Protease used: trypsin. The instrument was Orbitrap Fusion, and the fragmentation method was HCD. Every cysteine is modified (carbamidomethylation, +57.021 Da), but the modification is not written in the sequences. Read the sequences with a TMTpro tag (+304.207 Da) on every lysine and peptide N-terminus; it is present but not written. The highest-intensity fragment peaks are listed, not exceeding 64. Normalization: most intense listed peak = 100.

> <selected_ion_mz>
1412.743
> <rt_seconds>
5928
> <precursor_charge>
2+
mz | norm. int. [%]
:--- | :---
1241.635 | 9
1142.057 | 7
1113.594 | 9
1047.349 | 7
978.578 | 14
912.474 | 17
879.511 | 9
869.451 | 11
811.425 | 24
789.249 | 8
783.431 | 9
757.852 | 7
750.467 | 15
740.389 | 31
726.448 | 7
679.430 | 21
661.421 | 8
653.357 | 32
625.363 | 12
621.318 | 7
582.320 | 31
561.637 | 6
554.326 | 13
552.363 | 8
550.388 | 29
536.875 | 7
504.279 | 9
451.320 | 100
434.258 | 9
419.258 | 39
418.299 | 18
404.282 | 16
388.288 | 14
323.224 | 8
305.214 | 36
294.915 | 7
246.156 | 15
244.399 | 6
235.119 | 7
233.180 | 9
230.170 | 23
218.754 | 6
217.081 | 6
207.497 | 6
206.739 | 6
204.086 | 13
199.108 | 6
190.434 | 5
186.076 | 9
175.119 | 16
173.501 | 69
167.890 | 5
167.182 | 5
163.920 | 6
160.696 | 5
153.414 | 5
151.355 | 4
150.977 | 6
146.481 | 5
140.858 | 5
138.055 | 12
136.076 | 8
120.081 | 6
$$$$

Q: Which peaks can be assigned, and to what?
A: 451.320 = y1 +K, 550.388 = y2 +V, 679.430 = y3 +E, 750.467 = y4 +A, 879.511 = y5 +E, 978.578 = y6 +V, 419.258 = b1 +N, 582.320 = b2 +Y, 653.357 = b3 +A, 740.389 = b4 +S, 811.425 = b5 +A, 912.474 = b6 +T, 1241.635 = b9 +LSE, 661.421 = y3-18, 554.326 = a2, 625.363 = a3, 783.431 = a5, 217.081 = int. SE, 120.081 = F immonium, 136.076 = Y immonium, 305.214 = whole tag

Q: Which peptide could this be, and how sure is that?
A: NYASATLSEFLSEEVEAEVK [99%]

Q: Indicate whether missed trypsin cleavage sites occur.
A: No missed cleavages.

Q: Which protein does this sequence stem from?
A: Nucleolar protein 58 (Nop58, Q9QZ86), residues 216 to 235.

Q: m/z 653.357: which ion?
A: The annotation at m/z 653.357 is b3, which stands for the first 3 residues (NYA), charge 1+.